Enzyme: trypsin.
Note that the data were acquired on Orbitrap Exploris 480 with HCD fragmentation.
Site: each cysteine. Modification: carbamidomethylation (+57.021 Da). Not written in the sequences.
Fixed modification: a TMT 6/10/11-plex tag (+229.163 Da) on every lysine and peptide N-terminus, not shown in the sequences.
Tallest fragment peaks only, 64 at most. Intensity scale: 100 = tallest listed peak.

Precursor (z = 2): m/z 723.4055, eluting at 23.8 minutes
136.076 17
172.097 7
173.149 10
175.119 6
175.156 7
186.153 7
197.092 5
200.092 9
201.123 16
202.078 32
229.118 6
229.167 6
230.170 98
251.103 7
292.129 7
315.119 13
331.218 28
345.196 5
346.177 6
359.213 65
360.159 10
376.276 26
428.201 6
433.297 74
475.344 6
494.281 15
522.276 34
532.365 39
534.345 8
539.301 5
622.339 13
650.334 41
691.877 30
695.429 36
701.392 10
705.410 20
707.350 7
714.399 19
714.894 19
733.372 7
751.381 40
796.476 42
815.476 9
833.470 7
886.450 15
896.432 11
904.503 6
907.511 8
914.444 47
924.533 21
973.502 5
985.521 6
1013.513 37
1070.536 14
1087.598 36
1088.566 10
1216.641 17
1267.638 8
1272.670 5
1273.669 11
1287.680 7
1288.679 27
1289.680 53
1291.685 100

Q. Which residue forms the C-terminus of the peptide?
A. Lysine, K.

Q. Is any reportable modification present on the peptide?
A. No modifications to list.

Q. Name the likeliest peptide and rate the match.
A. EYQTYVGK - near certain

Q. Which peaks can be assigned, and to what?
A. 136.076 (imm. Y) | 230.170 (tag ion) | 292.129 (YQ internal) | 331.218 (a1) | 359.213 (b1) | 376.276 (y1) | 433.297 (y2) | 494.281 (a2) | 522.276 (b2) | 532.365 (y3) | 622.339 (a3) | 650.334 (b3) | 695.429 (y4) | 714.399 (precursor-H2O++) | 714.894 (precursor-NH3++) | 733.372 (b4-H2O) | 751.381 (b4) | 796.476 (y5) | 886.450 (a5) | 896.432 (b5-H2O) | 907.511 (y6-NH3) | 914.444 (b5) | 924.533 (y6) | 985.521 (a6) | 1013.513 (b6) | 1070.536 (b7) | 1087.598 (y7)